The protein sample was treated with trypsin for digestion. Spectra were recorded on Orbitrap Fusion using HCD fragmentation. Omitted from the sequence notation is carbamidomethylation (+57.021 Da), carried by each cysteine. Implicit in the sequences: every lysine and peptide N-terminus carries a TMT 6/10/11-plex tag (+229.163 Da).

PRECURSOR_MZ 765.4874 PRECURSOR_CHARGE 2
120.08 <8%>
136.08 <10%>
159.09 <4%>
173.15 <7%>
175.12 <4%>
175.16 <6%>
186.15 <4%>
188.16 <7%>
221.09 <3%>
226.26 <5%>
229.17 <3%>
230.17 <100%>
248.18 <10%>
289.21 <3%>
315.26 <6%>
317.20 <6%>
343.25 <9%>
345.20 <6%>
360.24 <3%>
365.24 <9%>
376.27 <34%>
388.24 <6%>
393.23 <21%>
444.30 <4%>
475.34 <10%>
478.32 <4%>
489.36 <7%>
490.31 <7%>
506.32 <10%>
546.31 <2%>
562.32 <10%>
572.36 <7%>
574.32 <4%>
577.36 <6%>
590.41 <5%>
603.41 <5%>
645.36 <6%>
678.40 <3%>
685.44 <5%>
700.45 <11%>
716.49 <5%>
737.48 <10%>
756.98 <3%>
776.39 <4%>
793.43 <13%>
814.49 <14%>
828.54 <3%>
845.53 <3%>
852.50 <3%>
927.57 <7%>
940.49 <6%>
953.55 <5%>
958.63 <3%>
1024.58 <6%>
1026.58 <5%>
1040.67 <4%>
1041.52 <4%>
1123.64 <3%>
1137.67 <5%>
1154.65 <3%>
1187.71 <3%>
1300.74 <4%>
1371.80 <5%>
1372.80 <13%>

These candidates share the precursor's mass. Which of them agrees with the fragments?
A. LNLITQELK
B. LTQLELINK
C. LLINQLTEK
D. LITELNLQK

Select B (LTQLELINK). b and y ions with a match: 4 for A, 14 for B, 3 for C and 3 for D.

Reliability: firm
Fragment assignments: 376.27 -> y1, 490.31 -> y2, 603.41 -> y3, 716.49 -> y4, 845.53 -> y5, 958.63 -> y6, 1187.71 -> y8, 343.25 -> b1, 444.30 -> b2, 572.36 -> b3, 685.44 -> b4, 814.49 -> b5, 927.57 -> b6, 1040.67 -> b7, 1137.67 -> b8-NH3, 315.26 -> a1, 756.98 -> precursor-NH3^2+, 230.17 -> intact tag